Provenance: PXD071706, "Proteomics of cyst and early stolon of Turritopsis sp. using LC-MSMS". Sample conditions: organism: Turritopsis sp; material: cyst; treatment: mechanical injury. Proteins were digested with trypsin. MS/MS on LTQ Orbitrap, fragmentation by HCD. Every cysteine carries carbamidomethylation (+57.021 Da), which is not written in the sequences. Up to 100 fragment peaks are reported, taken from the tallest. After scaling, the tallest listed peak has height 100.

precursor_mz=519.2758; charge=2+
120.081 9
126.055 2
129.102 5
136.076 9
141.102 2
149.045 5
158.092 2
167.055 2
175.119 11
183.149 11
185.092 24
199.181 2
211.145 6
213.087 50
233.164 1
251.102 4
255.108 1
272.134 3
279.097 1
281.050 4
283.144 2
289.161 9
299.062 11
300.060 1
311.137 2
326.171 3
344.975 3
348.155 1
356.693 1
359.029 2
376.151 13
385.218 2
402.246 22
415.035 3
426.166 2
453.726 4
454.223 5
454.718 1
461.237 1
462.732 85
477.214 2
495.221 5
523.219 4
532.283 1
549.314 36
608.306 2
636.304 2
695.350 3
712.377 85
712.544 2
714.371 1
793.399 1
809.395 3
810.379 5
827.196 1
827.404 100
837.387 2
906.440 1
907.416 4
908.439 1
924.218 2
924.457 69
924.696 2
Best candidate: IPDYFLNR
Estimated confidence: 99%
Error: +2.8 ppm
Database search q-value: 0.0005
Measured neutral mass: 1036.537 Da
Matched peaks:
* 120.08 = imm. F
* 136.08 = imm. Y
* 158.09 = y1-NH3
* 175.12 = y1
* 183.15 = a2
* 185.09 = int. PD-CO
* 211.15 = b2
* 213.09 = int. PD
* 251.10 = int. DY-CO
* 272.13 = y2-NH3
* 279.10 = int. DY
* 283.14 = int. YF-CO
* 289.16 = y2
* 311.14 = int. YF
* 326.17 = b3
* 356.69 = y5++
* 376.15 = int. PDY
* 385.22 = y3-NH3
* 402.25 = y3
* 426.17 = int. DYF
* 453.73 = y7-H2O++
* 454.22 = y7-NH3++
* 462.73 = y7++
* 523.22 = int. PDYF
* 532.28 = y4-NH3
* 549.31 = y4
* 608.31 = a5
* 636.30 = b5
* 695.35 = y5-NH3
* 712.38 = y5
* 809.40 = y6-H2O
* 810.38 = y6-NH3
* 827.40 = y6
* 906.44 = y7-H2O
* 924.46 = y7